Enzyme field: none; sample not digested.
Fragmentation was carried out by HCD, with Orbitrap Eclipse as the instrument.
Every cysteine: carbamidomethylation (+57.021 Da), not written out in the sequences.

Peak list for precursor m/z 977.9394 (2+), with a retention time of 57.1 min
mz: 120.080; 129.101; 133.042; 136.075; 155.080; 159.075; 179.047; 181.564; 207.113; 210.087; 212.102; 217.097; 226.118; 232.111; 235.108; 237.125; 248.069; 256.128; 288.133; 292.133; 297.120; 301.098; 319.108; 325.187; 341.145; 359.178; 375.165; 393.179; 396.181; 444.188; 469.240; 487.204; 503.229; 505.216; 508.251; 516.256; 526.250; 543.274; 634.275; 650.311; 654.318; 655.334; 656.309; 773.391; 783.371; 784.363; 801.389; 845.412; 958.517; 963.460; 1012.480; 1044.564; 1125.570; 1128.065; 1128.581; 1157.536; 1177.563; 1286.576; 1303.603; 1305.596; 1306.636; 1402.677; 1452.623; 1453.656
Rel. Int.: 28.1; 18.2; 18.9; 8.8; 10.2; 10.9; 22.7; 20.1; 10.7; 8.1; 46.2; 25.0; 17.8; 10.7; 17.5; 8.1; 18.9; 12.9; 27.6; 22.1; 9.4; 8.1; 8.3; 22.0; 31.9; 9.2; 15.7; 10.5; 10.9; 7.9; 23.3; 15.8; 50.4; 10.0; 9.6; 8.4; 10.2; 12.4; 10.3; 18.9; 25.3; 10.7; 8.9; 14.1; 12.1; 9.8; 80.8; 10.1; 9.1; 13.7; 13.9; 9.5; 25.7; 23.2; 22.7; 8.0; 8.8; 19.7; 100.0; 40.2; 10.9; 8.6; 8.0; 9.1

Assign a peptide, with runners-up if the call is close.
FSASCVPGADKGQFPNLC
Posterior probability: 0.99

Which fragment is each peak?
m/z 1303.603: y12
m/z 503.229: y4
m/z 1305.596: b13
m/z 341.145: internal PGAD
m/z 120.080: F immonium
m/z 288.133: b3-H2O
m/z 217.097: b2-H2O
m/z 469.240: internal PGADK
m/z 179.047: y1
m/z 292.133: y2
m/z 325.187: internal PNL
m/z 1286.576: y12-NH3
m/z 133.042: C(cam) immonium
m/z 226.118: internal PGA
m/z 235.108: b2
m/z 375.165: b4-H2O
m/z 963.460: y8
m/z 207.113: a2
m/z 393.179: b4
m/z 634.275: b6-H2O
m/z 1402.677: y13
m/z 319.108: internal ASC
m/z 301.098: internal ASC-H2O
m/z 444.188: internal SCVP